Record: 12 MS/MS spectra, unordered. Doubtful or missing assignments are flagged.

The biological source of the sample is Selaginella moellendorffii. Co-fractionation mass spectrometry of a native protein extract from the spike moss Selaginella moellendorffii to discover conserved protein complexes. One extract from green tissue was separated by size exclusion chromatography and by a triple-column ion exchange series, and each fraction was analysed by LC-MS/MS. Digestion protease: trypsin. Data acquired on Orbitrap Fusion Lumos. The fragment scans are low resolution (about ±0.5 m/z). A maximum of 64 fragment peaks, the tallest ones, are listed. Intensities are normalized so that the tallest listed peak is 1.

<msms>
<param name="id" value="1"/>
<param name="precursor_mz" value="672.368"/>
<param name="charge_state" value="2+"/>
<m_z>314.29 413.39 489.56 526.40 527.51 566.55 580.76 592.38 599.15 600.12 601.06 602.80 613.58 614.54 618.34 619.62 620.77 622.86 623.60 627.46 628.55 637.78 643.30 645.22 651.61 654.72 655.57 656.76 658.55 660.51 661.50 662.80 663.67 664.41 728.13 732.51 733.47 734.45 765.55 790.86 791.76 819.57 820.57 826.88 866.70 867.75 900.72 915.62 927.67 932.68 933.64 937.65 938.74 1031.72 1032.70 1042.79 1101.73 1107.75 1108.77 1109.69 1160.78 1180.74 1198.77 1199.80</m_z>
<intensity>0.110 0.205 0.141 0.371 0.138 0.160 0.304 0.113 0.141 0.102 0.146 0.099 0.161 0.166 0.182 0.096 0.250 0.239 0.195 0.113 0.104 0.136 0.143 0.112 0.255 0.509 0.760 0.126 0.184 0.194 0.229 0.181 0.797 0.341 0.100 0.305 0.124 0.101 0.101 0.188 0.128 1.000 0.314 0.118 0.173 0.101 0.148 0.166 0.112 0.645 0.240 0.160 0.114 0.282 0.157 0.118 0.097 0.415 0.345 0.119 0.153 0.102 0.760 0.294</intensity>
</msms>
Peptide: VHGLATVFSEGVK (0.90)
Monoisotopic mass: 1342.7245 Da; Share of listed intensity explained: 15%; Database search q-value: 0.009; Observed mass: 1342.721 Da
Fragment assignments:
663.67,parent-18(2+)
1107.75,y11
1108.77,y11 M+1
622.86,y12(2+)
937.65,y9
938.74,y9 M+1
765.55,y7

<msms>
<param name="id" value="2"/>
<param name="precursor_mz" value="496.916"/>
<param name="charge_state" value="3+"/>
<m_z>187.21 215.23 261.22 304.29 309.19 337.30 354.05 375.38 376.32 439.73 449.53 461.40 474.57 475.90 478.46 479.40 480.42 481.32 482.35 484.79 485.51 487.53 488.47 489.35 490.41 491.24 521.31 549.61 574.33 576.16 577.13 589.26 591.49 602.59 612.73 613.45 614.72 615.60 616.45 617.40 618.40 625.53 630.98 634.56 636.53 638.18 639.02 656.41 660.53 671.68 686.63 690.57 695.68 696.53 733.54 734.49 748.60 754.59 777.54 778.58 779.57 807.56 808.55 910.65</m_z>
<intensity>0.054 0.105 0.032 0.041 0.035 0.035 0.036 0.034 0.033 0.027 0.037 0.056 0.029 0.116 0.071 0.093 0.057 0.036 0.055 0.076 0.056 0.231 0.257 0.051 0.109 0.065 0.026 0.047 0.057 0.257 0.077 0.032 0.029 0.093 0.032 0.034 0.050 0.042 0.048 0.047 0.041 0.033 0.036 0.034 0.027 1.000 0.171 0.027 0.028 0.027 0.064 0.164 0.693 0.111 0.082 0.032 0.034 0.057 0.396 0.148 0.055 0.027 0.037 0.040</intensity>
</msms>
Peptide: VDAGHVGVEDYISK (0.99)
Monoisotopic mass: 1487.7256 Da; Share of listed intensity explained: 36%; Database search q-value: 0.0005; Observed mass: 1487.726 Da
Fragment assignments:
638.18,y12(2+)
695.68,y13(2+)
490.41,b10(2+)
215.23,b2
602.59,y11(2+)
754.59,y6
187.21,a2
910.65,y8
625.53,y5
636.53,b7

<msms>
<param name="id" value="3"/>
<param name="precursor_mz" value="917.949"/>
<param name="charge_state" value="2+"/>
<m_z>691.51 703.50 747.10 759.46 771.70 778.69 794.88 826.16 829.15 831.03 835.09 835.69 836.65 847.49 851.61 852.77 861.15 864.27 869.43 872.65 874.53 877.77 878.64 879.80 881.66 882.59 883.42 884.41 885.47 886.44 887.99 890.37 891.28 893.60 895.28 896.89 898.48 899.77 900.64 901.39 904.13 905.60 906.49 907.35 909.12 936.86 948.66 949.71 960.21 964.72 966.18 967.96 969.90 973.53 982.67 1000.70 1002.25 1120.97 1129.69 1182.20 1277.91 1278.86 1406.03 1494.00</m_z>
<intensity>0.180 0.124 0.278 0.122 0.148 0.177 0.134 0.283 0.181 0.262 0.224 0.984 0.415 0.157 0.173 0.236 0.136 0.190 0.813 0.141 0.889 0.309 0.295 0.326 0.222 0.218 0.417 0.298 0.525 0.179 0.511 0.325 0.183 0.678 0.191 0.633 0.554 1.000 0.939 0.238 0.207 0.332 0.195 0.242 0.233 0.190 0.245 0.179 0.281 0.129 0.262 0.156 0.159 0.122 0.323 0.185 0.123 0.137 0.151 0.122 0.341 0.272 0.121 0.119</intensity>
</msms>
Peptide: LASASGAGNSAIGGETTSQR (0.90)
Monoisotopic mass: 1833.8817 Da; Share of listed intensity explained: 19%; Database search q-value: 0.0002; Observed mass: 1833.883 Da
Fragment assignments:
835.69,y8
869.43,b11-18
836.65,y8 M+1
826.16,y18(2+)
747.10,y16(2+)
948.66,y9
909.12,parent-18(2+)
1000.70,b12
949.71,y9 M+1

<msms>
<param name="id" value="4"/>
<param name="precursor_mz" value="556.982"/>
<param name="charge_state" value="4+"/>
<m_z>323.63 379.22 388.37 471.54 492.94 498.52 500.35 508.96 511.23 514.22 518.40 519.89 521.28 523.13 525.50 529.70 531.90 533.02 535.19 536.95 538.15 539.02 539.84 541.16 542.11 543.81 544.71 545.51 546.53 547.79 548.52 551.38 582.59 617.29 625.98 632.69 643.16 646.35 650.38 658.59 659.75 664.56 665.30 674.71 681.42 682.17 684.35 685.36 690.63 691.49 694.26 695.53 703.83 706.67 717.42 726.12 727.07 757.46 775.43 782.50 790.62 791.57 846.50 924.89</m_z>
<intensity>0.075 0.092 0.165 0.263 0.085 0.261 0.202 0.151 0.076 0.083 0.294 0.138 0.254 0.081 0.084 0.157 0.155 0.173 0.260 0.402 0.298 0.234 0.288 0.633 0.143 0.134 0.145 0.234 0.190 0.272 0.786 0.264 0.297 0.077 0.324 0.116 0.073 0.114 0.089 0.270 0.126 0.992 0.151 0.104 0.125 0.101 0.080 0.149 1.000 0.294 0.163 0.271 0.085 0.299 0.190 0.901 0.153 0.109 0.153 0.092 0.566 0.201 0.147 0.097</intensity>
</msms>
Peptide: M[Oxidation]SPGEQEAESPHSQEEGDHK (0.90)
Monoisotopic mass: 2223.8975 Da; Share of listed intensity explained: 31%; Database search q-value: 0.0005; Protein's organism: Selaginella moellendorffii; Observed mass: 2223.899 Da
Fragment assignments:
690.63,y12(2+)
664.56,y18(3+)
726.12,y13(2+)
790.62,y14(2+)
625.98,y11(2+)
582.59,y10(2+)
531.90,b10(2+)
775.43,b7
646.35,b6
323.63,b6(2+)

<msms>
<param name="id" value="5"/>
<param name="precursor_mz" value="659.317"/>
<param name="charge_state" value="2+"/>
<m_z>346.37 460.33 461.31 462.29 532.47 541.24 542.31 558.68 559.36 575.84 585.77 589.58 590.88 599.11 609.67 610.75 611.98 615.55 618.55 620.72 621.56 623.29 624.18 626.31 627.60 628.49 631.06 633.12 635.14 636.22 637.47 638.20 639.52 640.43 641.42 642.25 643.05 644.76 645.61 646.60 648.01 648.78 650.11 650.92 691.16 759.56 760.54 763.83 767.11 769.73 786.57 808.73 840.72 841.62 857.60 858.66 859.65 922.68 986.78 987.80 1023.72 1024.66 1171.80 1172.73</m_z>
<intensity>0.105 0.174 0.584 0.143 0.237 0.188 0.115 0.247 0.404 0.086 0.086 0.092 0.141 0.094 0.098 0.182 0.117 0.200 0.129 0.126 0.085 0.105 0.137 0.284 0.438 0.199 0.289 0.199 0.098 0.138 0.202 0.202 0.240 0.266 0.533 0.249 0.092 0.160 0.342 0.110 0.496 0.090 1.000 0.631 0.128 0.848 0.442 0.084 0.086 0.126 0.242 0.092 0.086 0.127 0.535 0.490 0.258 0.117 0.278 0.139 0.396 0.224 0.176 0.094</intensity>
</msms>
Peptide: DSEQVNLADAQK (0.99)
Monoisotopic mass: 1316.6208 Da; Share of listed intensity explained: 46%; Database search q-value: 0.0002; Observed mass: 1316.619 Da
Fragment assignments:
650.11,parent-18(2+)
759.56,y7
461.31,y4
857.60,b8
858.66,y8
760.54,y7 M+1
559.36,b5
645.61,y6
986.78,y9
859.65,y8 M+1
558.68,y10(2+)
786.57,b7
532.47,y5
1171.80,b11
460.33,b4
462.29,y4 M+1
987.80,y9 M+1
841.62,y8-17
646.60,y6 M+1
346.37,y3
1172.73,b11 M+1

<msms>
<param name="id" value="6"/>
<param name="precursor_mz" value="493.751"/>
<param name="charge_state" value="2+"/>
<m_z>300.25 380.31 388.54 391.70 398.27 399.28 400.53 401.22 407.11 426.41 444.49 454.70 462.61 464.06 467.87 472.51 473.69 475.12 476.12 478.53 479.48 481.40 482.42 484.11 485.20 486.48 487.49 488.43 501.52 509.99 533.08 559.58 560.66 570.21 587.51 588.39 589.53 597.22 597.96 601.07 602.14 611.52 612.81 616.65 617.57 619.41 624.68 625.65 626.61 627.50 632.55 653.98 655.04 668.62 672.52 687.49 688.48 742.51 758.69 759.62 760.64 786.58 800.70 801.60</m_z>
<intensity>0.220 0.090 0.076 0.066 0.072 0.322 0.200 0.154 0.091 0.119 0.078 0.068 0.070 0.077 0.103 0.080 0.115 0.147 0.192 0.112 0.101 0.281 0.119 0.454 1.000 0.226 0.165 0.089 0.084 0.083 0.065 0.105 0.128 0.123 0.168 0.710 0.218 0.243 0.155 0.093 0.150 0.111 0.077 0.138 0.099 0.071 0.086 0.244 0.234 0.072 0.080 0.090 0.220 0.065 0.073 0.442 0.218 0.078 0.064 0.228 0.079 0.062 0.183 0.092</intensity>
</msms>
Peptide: DALVSYYR (0.95)
Monoisotopic mass: 985.4869 Da; Share of listed intensity explained: 30%; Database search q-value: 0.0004; Observed mass: 985.487 Da
Fragment assignments:
485.20,parent-18(2+)
588.39,y4
687.49,y5
399.28,b4
300.25,b3
589.53,y4 M+1
688.48,y5 M+1

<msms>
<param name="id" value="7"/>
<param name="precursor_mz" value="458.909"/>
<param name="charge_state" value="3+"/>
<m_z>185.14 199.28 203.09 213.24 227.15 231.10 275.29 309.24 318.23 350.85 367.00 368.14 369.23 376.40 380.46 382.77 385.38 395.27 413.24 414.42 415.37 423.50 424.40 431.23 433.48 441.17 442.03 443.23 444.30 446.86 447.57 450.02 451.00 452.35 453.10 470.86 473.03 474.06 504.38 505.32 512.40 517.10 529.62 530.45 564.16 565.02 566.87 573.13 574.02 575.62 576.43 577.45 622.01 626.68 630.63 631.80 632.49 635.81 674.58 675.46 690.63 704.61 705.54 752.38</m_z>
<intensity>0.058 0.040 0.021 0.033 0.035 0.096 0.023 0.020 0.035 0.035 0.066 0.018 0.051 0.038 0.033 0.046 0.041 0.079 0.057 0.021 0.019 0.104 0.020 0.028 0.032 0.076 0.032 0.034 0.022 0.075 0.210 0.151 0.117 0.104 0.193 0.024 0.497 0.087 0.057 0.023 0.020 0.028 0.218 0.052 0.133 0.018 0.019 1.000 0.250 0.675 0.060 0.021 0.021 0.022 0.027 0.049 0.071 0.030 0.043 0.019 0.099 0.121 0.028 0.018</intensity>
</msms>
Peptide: DDSIVLDGLGDKK (0.99)
Monoisotopic mass: 1373.7038 Da; Share of listed intensity explained: 40%; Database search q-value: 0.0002; Observed mass: 1373.705 Da
Fragment assignments:
573.13,y11(2+)
473.03,y9(2+)
529.62,y10(2+)
453.10,parent-18(3+)
423.50,y8(2+)
231.10,b2
413.24,b4-18
318.23,b3
431.23,b4
275.29,y2
203.09,a2
414.42,b4-18 M+1

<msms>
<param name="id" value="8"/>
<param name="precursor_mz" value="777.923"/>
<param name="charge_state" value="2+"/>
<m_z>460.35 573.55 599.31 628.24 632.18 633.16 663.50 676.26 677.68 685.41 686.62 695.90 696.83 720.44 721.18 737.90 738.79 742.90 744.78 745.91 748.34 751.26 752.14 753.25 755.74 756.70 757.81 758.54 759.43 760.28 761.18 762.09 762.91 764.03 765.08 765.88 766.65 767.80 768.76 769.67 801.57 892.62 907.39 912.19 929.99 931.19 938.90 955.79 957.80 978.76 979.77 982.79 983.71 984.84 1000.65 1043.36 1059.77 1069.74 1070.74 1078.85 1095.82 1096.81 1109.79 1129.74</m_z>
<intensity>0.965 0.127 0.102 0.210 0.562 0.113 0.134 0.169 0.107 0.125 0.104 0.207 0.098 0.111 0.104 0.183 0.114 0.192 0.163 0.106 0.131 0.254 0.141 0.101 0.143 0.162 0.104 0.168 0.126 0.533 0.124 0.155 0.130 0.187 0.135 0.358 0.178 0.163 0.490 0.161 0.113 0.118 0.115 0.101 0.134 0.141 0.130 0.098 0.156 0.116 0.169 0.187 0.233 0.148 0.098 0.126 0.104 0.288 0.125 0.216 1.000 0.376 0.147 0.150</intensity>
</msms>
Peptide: VNVIEAQDLIPSEK (0.90)
Monoisotopic mass: 1553.8301 Da; Share of listed intensity explained: 26%; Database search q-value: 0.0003; Protein's organism: Selaginella moellendorffii; Observed mass: 1553.831 Da
Fragment assignments:
1095.82,b10
460.35,y4
768.76,parent-18(2+)
1096.81,b10 M+1
1129.74,y10
573.55,y5
801.57,y7
1000.65,y9

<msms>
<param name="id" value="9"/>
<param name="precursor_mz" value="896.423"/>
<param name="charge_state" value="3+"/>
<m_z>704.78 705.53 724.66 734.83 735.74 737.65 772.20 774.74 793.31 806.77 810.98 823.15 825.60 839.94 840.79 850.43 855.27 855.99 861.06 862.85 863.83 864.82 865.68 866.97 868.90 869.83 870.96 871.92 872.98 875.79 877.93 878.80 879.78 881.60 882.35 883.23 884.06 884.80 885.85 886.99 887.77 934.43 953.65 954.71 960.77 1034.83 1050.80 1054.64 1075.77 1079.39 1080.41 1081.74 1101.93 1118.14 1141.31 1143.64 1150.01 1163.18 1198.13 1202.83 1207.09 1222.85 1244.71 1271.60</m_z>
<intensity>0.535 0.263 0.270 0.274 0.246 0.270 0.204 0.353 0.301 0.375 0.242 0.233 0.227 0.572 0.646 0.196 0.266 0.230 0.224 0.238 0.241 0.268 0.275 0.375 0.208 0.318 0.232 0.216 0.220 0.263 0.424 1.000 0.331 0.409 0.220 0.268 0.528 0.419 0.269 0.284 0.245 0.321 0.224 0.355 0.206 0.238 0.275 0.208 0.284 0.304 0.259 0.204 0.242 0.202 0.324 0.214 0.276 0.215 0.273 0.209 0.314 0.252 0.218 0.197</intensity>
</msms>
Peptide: ADAEAIHEGEEVTLM[Oxidation]DWGNTIIEK (0.60); or another sequence or form (0.40)
Observed mass: 2686.247 Da
Fragment assignments:
806.77,b15(2+)
1150.01,b21(2+)

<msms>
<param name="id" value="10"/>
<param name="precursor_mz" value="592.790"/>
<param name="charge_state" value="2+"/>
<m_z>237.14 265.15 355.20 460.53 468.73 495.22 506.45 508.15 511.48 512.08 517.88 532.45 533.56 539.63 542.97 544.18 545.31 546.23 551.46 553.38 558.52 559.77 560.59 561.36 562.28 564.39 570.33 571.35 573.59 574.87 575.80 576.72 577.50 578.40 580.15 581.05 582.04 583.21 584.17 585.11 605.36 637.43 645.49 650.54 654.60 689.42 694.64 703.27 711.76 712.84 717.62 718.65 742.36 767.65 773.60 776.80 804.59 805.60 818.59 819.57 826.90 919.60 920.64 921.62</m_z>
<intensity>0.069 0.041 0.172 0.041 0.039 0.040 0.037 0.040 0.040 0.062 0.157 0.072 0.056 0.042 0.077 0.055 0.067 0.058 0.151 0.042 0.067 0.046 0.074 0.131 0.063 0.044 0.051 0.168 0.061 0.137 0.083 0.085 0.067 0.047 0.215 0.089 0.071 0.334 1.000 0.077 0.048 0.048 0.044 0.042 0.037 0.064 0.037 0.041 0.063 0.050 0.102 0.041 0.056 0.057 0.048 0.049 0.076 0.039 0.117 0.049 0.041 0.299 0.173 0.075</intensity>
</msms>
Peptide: YTM[Oxidation]QINATAR (0.98)
Monoisotopic mass: 1183.5656 Da; Share of listed intensity explained: 19%; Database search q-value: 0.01; Observed mass: 1183.565 Da
Fragment assignments:
584.17,parent-18(2+)
237.14,a2
645.49,y6
265.15,b2

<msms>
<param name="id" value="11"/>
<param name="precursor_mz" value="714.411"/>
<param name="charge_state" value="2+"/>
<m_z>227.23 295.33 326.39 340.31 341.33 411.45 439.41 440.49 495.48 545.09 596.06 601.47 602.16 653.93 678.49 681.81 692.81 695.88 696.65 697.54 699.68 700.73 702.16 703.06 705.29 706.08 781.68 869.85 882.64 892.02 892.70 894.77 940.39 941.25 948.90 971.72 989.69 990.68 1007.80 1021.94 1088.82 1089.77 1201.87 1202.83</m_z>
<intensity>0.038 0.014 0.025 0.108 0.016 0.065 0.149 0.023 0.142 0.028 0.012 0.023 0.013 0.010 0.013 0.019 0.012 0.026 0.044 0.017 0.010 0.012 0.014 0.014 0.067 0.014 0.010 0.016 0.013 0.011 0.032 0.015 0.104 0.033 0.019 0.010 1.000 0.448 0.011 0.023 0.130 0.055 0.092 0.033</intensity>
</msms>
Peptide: LLIVPPELAYGDK (0.90)
Monoisotopic mass: 1426.8072 Da; Share of listed intensity explained: 79%; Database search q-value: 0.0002; Protein's organism: Selaginella moellendorffii; Observed mass: 1426.807 Da
Fragment assignments:
989.69,y9
990.68,y9 M+1
439.41,b4
495.48,y9(2+)
1088.82,y10
340.31,b3
1201.87,y11
411.45,a4
1089.77,y10 M+1
227.23,b2
1202.83,y11 M+1
892.70,y8
545.09,y10(2+)
440.49,b4 M+1
601.47,y11(2+)

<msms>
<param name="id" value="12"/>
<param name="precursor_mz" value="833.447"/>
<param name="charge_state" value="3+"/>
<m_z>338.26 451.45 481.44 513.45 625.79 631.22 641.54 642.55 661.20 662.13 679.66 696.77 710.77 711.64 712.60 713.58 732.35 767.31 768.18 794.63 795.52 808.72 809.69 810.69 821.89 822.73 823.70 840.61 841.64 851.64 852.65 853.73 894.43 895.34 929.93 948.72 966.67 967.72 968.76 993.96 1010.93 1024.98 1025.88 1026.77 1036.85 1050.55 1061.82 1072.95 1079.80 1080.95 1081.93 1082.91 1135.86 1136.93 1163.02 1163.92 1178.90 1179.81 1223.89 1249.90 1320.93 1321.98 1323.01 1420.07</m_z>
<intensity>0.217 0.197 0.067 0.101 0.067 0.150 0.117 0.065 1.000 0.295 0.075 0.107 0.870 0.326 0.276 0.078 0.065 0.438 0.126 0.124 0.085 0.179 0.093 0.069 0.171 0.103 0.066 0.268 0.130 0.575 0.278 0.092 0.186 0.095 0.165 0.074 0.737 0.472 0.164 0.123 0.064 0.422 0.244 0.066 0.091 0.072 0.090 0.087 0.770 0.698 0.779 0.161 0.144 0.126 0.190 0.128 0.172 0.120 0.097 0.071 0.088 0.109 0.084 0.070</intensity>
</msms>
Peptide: AAVSALQAQPVVNAVIDGDDIIYR (0.99)
Monoisotopic mass: 2497.3177 Da; Share of listed intensity explained: 61%; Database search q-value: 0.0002; Observed mass: 2497.319 Da
Fragment assignments:
661.20,b14(2+)
710.77,b15(2+)
1079.80,y9
966.67,y8
851.64,y7
967.72,y8 M+1
767.31,b16(2+)
1024.98,b21(2+)
852.65,y7 M+1
840.61,b9
338.26,y2
451.45,y3
1163.02,b23(2+)
894.43,y16(2+)
1178.90,y22(2+) or y10
929.93,y17(2+)
1135.86,b12
841.64,b9 M+1
1136.93,b12 M+1
794.63,y6
993.96,y18(2+)
641.54,b7
513.45,b6
1036.85,b11
1320.93,b14
679.66,y5
948.72,y8-18
1050.55,y19(2+)
1420.07,b15
732.35,y13(2+)
642.55,b7 M+1